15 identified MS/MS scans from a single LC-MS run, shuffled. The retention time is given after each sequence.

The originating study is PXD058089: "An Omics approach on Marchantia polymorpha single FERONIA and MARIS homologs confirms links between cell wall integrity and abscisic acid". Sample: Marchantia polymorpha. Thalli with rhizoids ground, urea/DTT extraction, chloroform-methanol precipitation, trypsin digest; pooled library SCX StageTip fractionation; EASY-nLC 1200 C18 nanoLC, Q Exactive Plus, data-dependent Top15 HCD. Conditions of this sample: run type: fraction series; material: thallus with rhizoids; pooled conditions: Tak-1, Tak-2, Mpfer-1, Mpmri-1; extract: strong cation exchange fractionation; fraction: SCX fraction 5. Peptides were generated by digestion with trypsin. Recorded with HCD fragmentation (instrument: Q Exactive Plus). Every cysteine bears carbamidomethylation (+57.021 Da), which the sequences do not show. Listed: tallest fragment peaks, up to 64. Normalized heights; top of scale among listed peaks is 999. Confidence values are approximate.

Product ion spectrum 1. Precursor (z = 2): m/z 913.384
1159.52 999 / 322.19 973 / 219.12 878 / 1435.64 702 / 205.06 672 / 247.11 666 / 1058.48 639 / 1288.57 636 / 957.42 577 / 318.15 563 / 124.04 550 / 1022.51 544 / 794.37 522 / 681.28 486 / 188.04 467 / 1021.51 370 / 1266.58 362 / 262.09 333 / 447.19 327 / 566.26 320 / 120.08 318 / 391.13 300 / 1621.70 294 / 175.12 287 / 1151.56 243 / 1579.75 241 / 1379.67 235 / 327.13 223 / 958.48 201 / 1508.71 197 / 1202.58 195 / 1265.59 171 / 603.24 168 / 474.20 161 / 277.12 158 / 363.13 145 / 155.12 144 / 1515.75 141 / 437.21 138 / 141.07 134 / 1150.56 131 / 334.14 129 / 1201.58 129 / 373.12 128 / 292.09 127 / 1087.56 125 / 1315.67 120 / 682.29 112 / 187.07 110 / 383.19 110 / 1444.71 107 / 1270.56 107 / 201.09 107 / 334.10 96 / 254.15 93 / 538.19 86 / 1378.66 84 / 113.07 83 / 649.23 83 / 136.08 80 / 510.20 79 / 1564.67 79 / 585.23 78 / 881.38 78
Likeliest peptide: GM[Oxidation]GEFETTYLDEDFR
Confidence: 99%
Peak assignments: 120.08: imm(F) | 136.08: imm(Y) | 141.07: b2-CH4SO | 175.12: y1 | 187.07: internal GE | 205.06: b2 | 262.09: b3 | 277.12: internal EF | 322.19: y2 | 327.13: b4-CH4SO | 334.10: internal M[Oxidation]GE | 334.14: internal GEF | 363.13: a4 | 373.12: b4-H2O | 391.13: b4 | 437.21: y3 | 510.20: a5 | 538.19: b5 | 566.26: y4 | 603.24: b6-CH4SO | 649.23: b6-H2O | 681.28: y5 | 794.37: y6 | 881.38: parent-CH4SO²⁺ | 1058.48: y8 | 1159.52: y9 | 1270.56: y10-H2O | 1288.57: y10 | 1435.64: y11 | 1564.67: y12 | 1621.70: y13
Probable co-eluting peptide: M[Oxidation]VAELDEPLEM[Oxidation]NFVR [z=2] - 247.11: b2 | 318.15: b3 | 447.19: b4 | 1021.51: y8 | 1265.59: y10 | 1378.66: y11
Retention time: 80.0 min

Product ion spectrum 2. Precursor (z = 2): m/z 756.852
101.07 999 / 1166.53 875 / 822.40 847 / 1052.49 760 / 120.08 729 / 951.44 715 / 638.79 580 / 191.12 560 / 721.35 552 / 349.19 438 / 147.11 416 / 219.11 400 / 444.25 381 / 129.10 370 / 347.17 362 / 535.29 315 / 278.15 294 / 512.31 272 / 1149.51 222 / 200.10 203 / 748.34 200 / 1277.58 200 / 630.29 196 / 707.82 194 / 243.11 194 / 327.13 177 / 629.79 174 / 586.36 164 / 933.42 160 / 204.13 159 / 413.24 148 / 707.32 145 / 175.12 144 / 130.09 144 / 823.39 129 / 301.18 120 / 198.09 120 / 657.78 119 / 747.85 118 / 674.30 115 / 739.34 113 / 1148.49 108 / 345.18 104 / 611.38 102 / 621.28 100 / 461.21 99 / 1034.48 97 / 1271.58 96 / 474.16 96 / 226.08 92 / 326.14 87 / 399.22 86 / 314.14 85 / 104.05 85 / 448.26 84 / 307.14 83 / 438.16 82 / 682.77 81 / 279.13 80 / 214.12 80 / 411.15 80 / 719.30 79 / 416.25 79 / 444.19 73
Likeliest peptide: FAQNTETGESVAMK
Confidence: 99%
Peak assignments: 101.07: imm(Q) | 104.05: imm(M) | 120.08: imm(F) | 129.10: y1-H2O | 130.09: y1-NH3 | 147.11: y1 | 191.12: a2 | 200.10: internal AQ | 219.11: b2 | 243.11: internal QN | 278.15: y2 | 314.14: internal AQN | 347.17: b3 | 349.19: y3 | 448.26: y4 | 461.21: b4 | 535.29: y5 | 638.79: y12-H2O²⁺ | 721.35: y7 | 747.85: parent-H2O²⁺ | 748.34: parent-NH3²⁺ | 822.40: y8 | 933.42: y9-H2O | 951.44: y9 | 1034.48: y10-H2O | 1052.49: y10 | 1149.51: y11-NH3 | 1166.53: y11 | 1277.58: y12-NH3
Retention time: 40.6 min

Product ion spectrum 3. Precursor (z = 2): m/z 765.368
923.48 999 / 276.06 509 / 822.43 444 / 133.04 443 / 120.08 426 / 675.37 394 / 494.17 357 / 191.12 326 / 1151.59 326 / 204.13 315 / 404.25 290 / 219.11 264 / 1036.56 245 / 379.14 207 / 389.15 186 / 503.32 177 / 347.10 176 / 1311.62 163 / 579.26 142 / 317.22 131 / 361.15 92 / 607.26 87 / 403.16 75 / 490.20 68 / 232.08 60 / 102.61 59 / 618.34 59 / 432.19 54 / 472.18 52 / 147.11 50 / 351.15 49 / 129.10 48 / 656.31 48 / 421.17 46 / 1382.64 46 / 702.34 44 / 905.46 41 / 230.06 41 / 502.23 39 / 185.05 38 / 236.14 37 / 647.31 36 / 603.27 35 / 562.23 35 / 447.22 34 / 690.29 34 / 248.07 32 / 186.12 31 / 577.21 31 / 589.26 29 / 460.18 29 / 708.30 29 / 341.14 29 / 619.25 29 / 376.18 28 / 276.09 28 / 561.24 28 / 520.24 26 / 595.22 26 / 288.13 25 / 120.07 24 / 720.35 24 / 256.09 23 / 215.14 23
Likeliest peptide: FACDITFGDVSIGK
Confidence: 99%
Peak assignments: 120.08: imm(F) | 129.10: y1-H2O | 133.04: imm(C(cam)) | 147.11: y1 | 186.12: y2-H2O | 191.12: a2 | 204.13: y2 | 215.14: internal IT | 219.11: b2 | 232.08: internal AC | 248.07: internal CD-CO | 276.06: internal CD | 317.22: y3 | 347.10: internal ACD | 351.15: a3 | 379.14: b3 | 389.15: internal CDI | 404.25: y4 | 421.17: internal TFGD | 460.18: internal ACDI | 490.20: internal CDIT | 494.17: b4 | 503.32: y5 | 579.26: a5 | 607.26: b5 | 618.34: y6 | 647.31: y12-H2O²⁺ | 656.31: y12²⁺ | 675.37: y7 | 690.29: b6-H2O | 708.30: b6 | 822.43: y8 | 905.46: y9-H2O | 923.48: y9 | 1036.56: y10 | 1151.59: y11 | 1311.62: y12
Retention time: 83.0 min

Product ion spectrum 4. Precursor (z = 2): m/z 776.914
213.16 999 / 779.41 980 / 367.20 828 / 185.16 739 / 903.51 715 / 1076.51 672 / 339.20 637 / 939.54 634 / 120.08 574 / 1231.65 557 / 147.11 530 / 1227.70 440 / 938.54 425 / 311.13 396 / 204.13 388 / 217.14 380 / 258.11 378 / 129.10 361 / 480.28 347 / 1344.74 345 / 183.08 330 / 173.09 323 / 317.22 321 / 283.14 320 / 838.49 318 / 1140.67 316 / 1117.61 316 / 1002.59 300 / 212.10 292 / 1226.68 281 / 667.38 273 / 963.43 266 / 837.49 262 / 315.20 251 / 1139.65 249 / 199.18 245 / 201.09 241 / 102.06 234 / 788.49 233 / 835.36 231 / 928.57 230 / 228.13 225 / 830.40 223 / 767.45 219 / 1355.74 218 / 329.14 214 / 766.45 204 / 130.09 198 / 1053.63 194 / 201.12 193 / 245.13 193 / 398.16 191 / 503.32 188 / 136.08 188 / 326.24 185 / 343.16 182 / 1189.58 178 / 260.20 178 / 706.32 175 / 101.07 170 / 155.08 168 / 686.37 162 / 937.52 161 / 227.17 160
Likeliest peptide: EAGASSLTAVYSVLGK
Confidence: 99%
Peak assignments: 102.06: a1 | 129.10: y1-H2O | 130.09: y1-NH3 | 136.08: imm(Y) | 147.11: y1 | 173.09: a2 | 183.08: b2-H2O | 201.09: b2 | 204.13: y2 | 258.11: b3 | 311.13: b4-H2O | 317.22: y3 | 329.14: b4 | 398.16: b5-H2O | 503.32: y5
Retention time: 84.3 min

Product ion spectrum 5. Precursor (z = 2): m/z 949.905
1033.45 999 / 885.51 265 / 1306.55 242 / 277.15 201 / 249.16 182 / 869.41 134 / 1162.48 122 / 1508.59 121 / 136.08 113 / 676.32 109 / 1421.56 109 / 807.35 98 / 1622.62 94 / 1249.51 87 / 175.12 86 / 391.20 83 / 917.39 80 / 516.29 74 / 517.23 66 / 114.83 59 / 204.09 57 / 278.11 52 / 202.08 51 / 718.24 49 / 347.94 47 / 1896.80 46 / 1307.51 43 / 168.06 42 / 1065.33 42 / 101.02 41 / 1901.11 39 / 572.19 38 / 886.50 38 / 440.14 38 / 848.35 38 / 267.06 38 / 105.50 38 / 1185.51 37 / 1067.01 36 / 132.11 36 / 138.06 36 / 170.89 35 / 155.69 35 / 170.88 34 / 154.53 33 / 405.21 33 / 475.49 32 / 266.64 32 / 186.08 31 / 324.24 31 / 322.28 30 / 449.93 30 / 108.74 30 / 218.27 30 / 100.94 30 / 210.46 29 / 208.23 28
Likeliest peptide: IYNSDGSEPEMCGNGIR
Confidence: 99%
Peak assignments: 136.08: imm(Y) | 175.12: y1 | 202.08: internal NS | 249.16: a2 | 277.15: b2 | 278.11: internal YN | 391.20: b3 | 516.29: y5 | 517.23: y9²⁺ | 676.32: y6 | 807.35: y7 | 848.35: b8-H2O | 1033.45: y9 | 1162.48: y10 | 1249.51: y11 | 1306.55: y12 | 1421.56: y13 | 1508.59: y14 | 1622.62: y15
Retention time: 51.0 min

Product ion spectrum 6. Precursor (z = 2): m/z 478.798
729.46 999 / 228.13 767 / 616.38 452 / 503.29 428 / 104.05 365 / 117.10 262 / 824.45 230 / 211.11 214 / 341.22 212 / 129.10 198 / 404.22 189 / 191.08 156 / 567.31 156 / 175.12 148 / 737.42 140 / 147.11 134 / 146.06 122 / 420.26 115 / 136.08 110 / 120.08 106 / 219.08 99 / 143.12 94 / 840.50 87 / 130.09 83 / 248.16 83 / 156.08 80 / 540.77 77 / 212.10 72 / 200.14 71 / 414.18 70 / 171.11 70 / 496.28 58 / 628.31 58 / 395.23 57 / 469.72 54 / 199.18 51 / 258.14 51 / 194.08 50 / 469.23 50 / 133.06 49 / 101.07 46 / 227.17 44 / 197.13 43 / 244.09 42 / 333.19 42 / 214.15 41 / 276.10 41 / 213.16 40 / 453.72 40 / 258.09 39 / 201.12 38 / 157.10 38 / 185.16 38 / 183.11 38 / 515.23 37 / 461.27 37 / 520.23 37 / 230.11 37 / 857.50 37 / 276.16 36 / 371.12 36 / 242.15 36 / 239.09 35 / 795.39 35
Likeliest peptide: VQLIVASAR
Confidence: 99%
Peak assignments: 101.07: imm(Q) | 143.12: internal VA-CO | 171.11: internal VA | 175.12: y1 | 185.16: internal IV-CO | 199.18: internal LI-CO | 200.14: a2 | 211.11: b2-NH3 | 212.10: internal ASA-H2O | 213.16: internal IV | 214.15: internal QL-CO | 227.17: internal LI | 228.13: b2 | 230.11: internal ASA | 242.15: internal QL | 258.14: internal VAS | 333.19: y3 | 341.22: b3 | 404.22: y4 | 420.26: y8-H2O²⁺ | 503.29: y5 | 616.38: y6 | 729.46: y7 | 840.50: y8-NH3
Retention time: 51.5 min

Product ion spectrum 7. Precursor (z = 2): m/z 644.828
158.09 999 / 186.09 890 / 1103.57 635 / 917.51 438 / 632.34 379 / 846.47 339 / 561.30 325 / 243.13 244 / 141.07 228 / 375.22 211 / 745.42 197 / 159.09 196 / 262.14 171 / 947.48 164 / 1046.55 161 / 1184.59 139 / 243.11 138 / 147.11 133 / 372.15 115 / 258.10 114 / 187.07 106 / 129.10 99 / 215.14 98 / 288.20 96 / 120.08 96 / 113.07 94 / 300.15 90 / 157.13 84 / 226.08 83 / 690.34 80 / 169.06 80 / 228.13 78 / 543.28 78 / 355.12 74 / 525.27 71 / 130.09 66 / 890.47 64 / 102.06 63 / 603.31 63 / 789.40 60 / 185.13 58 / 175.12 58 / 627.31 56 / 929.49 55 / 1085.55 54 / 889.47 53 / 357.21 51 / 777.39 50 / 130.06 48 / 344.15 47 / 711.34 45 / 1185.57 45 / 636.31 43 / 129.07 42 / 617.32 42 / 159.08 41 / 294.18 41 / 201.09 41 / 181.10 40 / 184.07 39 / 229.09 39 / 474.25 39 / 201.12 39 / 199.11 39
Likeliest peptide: NAGEATIAWLDK
Confidence: 99%
Peak assignments: 102.06: imm(E) | 129.07: internal AG | 129.10: y1-H2O | 130.09: y1-NH3 | 147.11: y1 | 157.13: internal IA-CO | 158.09: a2 | 159.08: internal GE-CO | 159.09: imm(W) | 169.06: b2-NH3 | 185.13: internal IA | 186.09: b2 | 187.07: internal GE | 201.09: internal EA | 215.14: internal TI | 226.08: b3-NH3 | 243.11: b3 | 262.14: y2 | 344.15: a4 | 355.12: b4-NH3 | 357.21: y3-H2O | 372.15: b4 | 375.22: y3 | 561.30: y4 | 632.34: y5 | 636.31: parent-NH3²⁺ | 745.42: y6 | 846.47: y7 | 917.51: y8 | 1046.55: y9 | 1085.55: y10-H2O | 1103.57: y10
Retention time: 75.8 min

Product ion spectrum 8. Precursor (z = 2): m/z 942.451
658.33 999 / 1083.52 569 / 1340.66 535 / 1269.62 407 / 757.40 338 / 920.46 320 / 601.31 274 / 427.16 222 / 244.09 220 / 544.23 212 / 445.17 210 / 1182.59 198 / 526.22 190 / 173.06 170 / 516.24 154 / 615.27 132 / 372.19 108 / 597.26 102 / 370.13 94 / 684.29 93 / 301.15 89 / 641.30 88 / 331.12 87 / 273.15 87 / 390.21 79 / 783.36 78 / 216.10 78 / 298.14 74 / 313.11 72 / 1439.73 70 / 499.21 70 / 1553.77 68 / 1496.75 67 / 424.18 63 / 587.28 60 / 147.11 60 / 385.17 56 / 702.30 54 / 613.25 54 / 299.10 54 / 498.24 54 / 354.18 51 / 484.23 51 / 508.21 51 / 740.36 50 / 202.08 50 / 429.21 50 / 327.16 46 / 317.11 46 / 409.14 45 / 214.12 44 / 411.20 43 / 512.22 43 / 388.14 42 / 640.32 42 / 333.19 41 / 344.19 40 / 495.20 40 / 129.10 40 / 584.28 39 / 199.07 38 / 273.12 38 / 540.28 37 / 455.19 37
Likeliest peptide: DGASGGVASVYYVGPNGWK
Confidence: 99%
Peak assignments: 129.10: y1-H2O | 147.11: y1 | 173.06: b2 | 202.08: internal SGG | 214.12: internal GGV | 216.10: a3 | 244.09: b3 | 273.12: internal GASG | 301.15: internal SGGV | 313.11: b4-H2O | 331.12: b4 | 333.19: y2 | 370.13: b5-H2O | 388.14: b5 | 390.21: y3 | 427.16: b6-H2O | 445.17: b6 | 516.24: a7 | 526.22: b7-H2O | 544.23: b7 | 584.28: y5-NH3 | 587.28: a8 | 597.26: b8-H2O | 601.31: y5 | 615.27: b8 | 641.30: y6-NH3 | 658.33: y6 | 684.29: b9-H2O | 702.30: b9 | 757.40: y7 | 783.36: b10-H2O | 920.46: y8 | 1083.52: y9 | 1182.59: y10 | 1269.62: y11 | 1340.66: y12 | 1439.73: y13 | 1496.75: y14 | 1553.77: y15
Retention time: 80.3 min

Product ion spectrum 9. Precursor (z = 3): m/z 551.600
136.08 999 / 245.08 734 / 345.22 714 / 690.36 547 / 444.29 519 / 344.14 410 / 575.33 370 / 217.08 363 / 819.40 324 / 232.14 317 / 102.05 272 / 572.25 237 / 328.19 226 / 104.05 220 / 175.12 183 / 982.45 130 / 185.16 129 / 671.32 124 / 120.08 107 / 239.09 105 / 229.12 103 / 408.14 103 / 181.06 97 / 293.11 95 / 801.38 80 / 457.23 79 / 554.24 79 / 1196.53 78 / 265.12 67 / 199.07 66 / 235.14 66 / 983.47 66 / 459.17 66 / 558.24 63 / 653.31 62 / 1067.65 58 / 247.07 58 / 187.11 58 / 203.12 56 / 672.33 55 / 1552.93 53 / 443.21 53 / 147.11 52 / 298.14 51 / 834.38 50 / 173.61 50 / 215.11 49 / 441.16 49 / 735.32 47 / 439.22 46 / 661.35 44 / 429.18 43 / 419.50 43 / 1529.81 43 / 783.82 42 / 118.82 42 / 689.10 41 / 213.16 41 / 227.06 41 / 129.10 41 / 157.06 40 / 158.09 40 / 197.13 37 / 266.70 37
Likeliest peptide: DEVLDVYEDMVLGR
Confidence: 99%
Peak assignments: 102.05: imm(E) | 104.05: imm(M) | 136.08: imm(Y) | 158.09: y1-NH3 | 175.12: y1 | 185.16: internal VL-CO | 213.16: internal VL | 215.11: y2-NH3 | 217.08: a2 | 227.06: b2-H2O | 229.12: internal EV | 232.14: y2 | 245.08: b2 | 247.07: internal DM | 265.12: internal YE-CO | 293.11: internal YE | 328.19: internal VLD | 344.14: b3 | 345.22: y3 | 408.14: internal YED | 439.22: b4-H2O | 444.29: y4 | 457.23: b4 | 554.24: b5-H2O | 572.25: b5 | 575.33: y5 | 653.31: b6-H2O | 671.32: b6 | 690.36: y6 | 801.38: y7-H2O | 819.40: y7 | 834.38: b7 | 982.45: y8
Retention time: 94.7 min

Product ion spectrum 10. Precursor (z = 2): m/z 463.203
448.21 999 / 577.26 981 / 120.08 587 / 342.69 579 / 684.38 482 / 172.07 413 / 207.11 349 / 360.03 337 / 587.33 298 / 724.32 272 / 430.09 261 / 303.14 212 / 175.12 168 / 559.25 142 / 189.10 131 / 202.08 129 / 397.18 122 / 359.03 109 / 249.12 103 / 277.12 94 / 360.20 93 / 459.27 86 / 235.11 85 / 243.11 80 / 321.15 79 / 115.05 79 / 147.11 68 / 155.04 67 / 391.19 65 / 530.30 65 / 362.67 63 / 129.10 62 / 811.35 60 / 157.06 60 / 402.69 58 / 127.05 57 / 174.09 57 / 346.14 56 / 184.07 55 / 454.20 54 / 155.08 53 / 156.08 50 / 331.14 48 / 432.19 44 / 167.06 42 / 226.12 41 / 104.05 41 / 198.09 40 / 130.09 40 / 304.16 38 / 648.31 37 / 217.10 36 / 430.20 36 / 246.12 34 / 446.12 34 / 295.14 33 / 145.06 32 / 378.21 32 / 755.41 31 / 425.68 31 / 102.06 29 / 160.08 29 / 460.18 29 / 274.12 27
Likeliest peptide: GGSFEGSER
Confidence: 99%
Peak assignments: 102.06: imm(E) | 115.05: b2 | 120.08: imm(F) | 127.05: internal GS-H2O | 145.06: internal GS | 174.09: a3 | 175.12: y1 | 184.07: b3-H2O | 202.08: b3 | 207.11: internal SF-CO | 217.10: internal SF-H2O | 235.11: internal SF | 249.12: internal FE-CO | 277.12: internal FE | 304.16: y2 | 331.14: b4-H2O | 362.67: y6²⁺ | 391.19: y3 | 397.18: y7-H2O²⁺ | 425.68: y8-H2O²⁺ | 430.20: y4-H2O | 448.21: y4 | 454.20: parent-H2O²⁺ | 460.18: b5-H2O | 559.25: y5-H2O | 577.26: y5 | 724.32: y6 | 811.35: y7
Retention time: 11.7 min

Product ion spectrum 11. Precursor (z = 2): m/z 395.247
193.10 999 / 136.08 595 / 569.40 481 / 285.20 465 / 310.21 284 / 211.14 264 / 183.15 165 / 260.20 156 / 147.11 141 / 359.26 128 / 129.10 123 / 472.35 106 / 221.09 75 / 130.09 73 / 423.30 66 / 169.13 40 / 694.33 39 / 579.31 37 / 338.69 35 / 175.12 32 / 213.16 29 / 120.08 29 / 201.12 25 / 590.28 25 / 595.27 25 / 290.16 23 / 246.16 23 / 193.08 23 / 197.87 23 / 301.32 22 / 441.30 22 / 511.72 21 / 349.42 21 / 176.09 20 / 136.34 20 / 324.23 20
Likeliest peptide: GYPLVLK
Confidence: 98%
Peak assignments: 129.10: y1-H2O | 130.09: y1-NH3 | 136.08: imm(Y) | 147.11: y1 | 183.15: internal PL-CO | 193.10: a2 | 211.14: internal PL | 213.16: internal LV | 221.09: b2 | 260.20: y2 | 285.20: y5²⁺ | 310.21: internal PLV | 359.26: y3 | 423.30: internal PLVL | 472.35: y4 | 569.40: y5
Retention time: 57.2 min

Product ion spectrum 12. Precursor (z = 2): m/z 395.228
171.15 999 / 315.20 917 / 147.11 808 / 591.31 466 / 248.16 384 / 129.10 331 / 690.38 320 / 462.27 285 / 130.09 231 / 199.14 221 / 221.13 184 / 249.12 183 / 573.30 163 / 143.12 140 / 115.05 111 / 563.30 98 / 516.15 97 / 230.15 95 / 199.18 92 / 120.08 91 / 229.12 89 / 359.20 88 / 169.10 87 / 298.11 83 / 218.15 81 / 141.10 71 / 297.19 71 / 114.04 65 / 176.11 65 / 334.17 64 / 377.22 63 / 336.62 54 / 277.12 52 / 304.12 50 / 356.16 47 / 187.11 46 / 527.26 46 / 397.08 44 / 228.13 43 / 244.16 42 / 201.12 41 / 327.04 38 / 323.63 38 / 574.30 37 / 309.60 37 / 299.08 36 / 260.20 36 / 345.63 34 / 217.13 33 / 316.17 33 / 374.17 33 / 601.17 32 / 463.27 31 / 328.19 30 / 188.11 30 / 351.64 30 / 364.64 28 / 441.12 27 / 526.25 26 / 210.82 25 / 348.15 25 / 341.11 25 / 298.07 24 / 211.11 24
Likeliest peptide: VVEFPAK
Confidence: 99%
Peak assignments: 120.08: imm(F) | 129.10: y1-H2O | 130.09: y1-NH3 | 141.10: internal PA-CO | 147.11: y1 | 169.10: internal PA | 171.15: a2 | 199.14: b2 | 201.12: y2-NH3 | 218.15: y2 | 229.12: internal VE | 249.12: internal EF-CO | 277.12: internal EF | 297.19: y3-H2O | 315.20: y3 | 328.19: b3 | 356.16: internal EFP-H2O | 374.17: internal EFP | 462.27: y4 | 573.30: y5-H2O | 591.31: y5 | 690.38: y6
Retention time: 37.5 min

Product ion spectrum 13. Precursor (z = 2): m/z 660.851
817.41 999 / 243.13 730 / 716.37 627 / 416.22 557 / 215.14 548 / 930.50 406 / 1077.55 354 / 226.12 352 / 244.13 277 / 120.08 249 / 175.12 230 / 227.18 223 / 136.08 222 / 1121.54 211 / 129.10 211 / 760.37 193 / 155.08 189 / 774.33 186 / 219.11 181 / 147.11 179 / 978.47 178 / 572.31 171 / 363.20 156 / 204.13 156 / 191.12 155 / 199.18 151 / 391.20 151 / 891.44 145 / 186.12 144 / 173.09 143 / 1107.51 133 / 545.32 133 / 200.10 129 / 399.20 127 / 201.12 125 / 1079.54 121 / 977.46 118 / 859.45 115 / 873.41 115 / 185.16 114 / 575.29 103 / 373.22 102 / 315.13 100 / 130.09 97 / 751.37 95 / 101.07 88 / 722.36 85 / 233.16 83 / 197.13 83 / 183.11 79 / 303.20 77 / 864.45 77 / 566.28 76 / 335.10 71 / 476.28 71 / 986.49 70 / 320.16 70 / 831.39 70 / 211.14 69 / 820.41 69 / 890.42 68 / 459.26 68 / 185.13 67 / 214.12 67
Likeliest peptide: ATAFLTGSGVPGSR
Confidence: 99%
Peak assignments: 120.08: imm(F) | 155.08: b2-H2O | 173.09: b2 | 175.12: y1 | 191.12: internal AF-CO | 197.13: internal VP | 215.14: internal LT | 219.11: internal AF | 226.12: b3-H2O | 320.16: internal TAF | 363.20: a4 | 391.20: b4 | 399.20: y4-NH3 | 416.22: y4 | 572.31: y6 | 716.37: y8 | 817.41: y9 | 930.50: y10
Retention time: 61.1 min

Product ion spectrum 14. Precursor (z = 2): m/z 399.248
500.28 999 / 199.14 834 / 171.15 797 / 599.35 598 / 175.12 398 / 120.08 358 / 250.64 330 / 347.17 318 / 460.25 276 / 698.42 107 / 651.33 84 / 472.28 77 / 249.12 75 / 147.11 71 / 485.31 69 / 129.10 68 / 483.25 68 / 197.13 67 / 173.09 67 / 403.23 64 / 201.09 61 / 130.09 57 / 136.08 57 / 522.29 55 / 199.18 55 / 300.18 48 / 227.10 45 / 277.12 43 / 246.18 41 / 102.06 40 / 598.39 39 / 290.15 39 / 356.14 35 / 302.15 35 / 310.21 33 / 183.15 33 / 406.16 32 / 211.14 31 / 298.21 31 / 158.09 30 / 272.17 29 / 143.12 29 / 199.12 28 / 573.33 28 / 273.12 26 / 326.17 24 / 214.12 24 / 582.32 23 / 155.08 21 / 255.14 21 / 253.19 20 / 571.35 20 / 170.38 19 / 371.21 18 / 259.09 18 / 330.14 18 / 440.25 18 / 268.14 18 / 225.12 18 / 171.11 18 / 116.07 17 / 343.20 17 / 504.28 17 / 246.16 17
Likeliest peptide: VVVPLDR
Confidence: 99%
Peak assignments: 158.09: y1-NH3 | 171.15: a2 | 175.12: y1 | 183.15: internal PL-CO | 197.13: internal VP | 199.14: b2 | 211.14: internal PL | 250.64: y4²⁺ | 273.12: y2-NH3 | 290.15: y2 | 298.21: b3 | 300.18: y5²⁺ | 310.21: internal VPL | 326.17: internal PLD | 403.23: y3 | 483.25: y4-NH3 | 500.28: y4 | 582.32: y5-NH3 | 599.35: y5 | 698.42: y6
Retention time: 44.5 min

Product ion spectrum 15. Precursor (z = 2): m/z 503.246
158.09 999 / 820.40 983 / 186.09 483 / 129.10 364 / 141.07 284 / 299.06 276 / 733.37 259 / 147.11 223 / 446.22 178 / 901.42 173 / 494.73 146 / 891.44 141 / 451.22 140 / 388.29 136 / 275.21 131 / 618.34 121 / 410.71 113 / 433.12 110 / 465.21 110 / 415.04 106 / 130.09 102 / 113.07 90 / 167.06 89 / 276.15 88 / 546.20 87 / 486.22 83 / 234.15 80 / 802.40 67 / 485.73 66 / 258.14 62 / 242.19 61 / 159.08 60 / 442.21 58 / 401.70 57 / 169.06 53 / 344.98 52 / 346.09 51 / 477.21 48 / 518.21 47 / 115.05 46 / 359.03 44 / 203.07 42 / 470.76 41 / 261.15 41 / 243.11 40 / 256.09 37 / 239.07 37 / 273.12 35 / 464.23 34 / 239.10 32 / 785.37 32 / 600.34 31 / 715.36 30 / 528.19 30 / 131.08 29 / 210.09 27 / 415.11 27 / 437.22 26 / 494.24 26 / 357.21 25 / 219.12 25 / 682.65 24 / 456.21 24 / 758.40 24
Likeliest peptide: NASDDDLKK
Confidence: 99%
Peak assignments: 129.10: y1-H2O | 130.09: y1-NH3 | 131.08: internal AS-CO | 141.07: internal AS-H2O | 147.11: y1 | 158.09: a2 | 159.08: internal AS | 169.06: b2-NH3 | 186.09: b2 | 203.07: internal SD | 242.19: internal LK | 256.09: b3-NH3 | 273.12: b3 | 275.21: y2 | 346.09: internal DDD | 357.21: internal DLK | 388.29: y3 | 401.70: y7-H2O²⁺ | 410.71: y7²⁺ | 433.12: internal SDDD | 437.22: y8-H2O²⁺ | 446.22: y8²⁺ | 494.24: parent-H2O²⁺ | 494.73: parent-NH3²⁺ | 600.34: y5-H2O | 618.34: y5 | 715.36: y6-H2O | 733.37: y6 | 802.40: y7-H2O | 820.40: y7 | 891.44: y8
Retention time: 3.5 min